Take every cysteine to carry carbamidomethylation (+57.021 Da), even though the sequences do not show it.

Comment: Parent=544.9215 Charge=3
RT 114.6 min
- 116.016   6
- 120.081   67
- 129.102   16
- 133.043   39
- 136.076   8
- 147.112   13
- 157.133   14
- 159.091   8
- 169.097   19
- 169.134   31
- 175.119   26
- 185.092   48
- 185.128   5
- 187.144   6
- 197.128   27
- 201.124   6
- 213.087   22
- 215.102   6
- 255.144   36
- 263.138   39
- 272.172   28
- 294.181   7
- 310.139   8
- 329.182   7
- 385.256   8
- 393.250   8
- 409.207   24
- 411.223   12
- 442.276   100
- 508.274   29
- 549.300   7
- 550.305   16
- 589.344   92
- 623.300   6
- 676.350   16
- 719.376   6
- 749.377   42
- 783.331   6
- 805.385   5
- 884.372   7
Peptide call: DPPVVDCTCFGLPR, 99%
Modifications: only the fixed ones | Molecular formula: C70H109N19O22S2 | Calculated mass: 1631.7436 Da | Mass error: -0.6 ppm | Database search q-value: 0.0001 | Protein's organism: Mus musculus | Precursor neutral mass: 1631.743 Da
What each peak is:
  120.08 immonium F
  133.04 immonium C(cam)
  169.13 int PV-CO
  175.12 y1
  185.09 a2
  197.13 int PV
  213.09 b2
  215.10 int VD
  255.14 y2-NH3
  272.17 y2
  294.18 int PPV
  310.14 b3
  385.26 y3
  393.25 int PPVV
  409.21 b4
  411.22 int PVVD
  442.28 y4
  508.27 b5
  589.34 y5
  623.30 b6
  749.38 y6
  783.33 b7
  884.37 b8

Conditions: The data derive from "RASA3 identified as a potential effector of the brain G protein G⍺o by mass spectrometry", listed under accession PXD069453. Organism(s): Mus musculus. Sample details: material: whole brain lysate immunoprecipitate; treatment: anti-Gαo IP, GDP; dose: 100 µM nucleotide; extract: gel plug in-gel tryptic digest. Peptides were generated by digestion with trypsin. Note that the instrument was Q Exactive Plus.